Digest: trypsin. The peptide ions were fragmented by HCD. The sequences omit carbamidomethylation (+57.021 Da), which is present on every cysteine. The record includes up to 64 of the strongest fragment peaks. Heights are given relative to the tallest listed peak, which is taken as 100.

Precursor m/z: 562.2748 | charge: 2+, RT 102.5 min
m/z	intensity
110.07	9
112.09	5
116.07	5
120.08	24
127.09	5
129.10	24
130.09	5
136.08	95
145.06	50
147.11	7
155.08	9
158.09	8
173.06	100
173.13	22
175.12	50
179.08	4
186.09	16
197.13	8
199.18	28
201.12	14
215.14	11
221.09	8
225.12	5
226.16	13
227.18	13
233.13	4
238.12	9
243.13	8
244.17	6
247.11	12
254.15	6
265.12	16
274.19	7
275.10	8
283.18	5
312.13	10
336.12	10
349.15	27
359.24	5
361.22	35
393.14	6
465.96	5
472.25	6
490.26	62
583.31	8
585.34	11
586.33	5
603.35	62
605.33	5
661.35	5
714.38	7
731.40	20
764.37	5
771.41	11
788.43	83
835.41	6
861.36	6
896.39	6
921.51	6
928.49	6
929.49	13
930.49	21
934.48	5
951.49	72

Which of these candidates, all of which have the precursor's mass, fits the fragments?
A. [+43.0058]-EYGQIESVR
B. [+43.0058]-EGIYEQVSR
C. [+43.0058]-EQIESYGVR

A fits best. Count the b and y ions that match: 11 for A, 4 for B and 4 for C.

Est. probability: 0.99
Assigned peaks:
Imm-R-NH3 112.09
Imm-Y 136.08
a1 145.06
y1-NH3 158.09
b1 173.06
y1 175.12
int(GQ) 186.09
int(IE-CO) 215.14
int(YG) 221.09
int(IE-H2O) 225.12
int(IE) 243.13
y2 274.19
b2 336.12
int(YGQ) 349.15
y3 361.22
b3 393.14
y4-H2O 472.25
y4 490.26
y5-H2O 585.34
y5 603.35
y6-NH3 714.38
y6 731.40
y7-NH3 771.41
y7 788.43
y8 951.49